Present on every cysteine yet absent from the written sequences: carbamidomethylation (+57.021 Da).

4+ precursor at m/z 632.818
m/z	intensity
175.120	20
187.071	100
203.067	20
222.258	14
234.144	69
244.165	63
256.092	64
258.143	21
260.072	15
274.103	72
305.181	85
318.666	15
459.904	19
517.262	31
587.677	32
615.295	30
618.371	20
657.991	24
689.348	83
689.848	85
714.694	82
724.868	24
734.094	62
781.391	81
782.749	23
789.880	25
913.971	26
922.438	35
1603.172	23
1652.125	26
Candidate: GESLGIKHEEAPGHRPTTNPN[Deamidated]ASK
Conf.: 0.90
Molecular formula: C106H170N34O38 | Monoisotopic mass: 2527.2415 Da | Intensity explained: 70% | Source protein: Cysteine and glycine-rich protein 1 (CSRP1, P21291) | Residues: 85-108 | Observed mass: 2527.243 Da | Stretches of unproven order: G1-E2, G5-I6, H8-E10, P12-N19, P20-N21, S23-K24
Peak labels:
- y2 +SK, 234.144
- y3 +A, 305.181
- y5 +PN[Deamidated], 517.262
- y13++, 689.348
- y13+++, 459.904
- y14++ +A, 724.868
- y17++ +HEE, 922.438
- y17+++, 615.295
- y18+++ +K, 657.991
- y20+++ +GI, 714.694
- y22+++ +SL, 781.391
- b2 +GE, 187.071
- b3 +S, 274.103
- b3-H2O, 256.092
- internal SLG, 258.143
- y13++ isotope, 689.848

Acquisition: Sample origin: Homo sapiens. Sample details: material: saphenous vein tissue; clinical group: normal saphenous vein; extract: 0.5 M NaCl extract. The peptides come from proteins digested with trypsin. Fragmentation technique: HCD.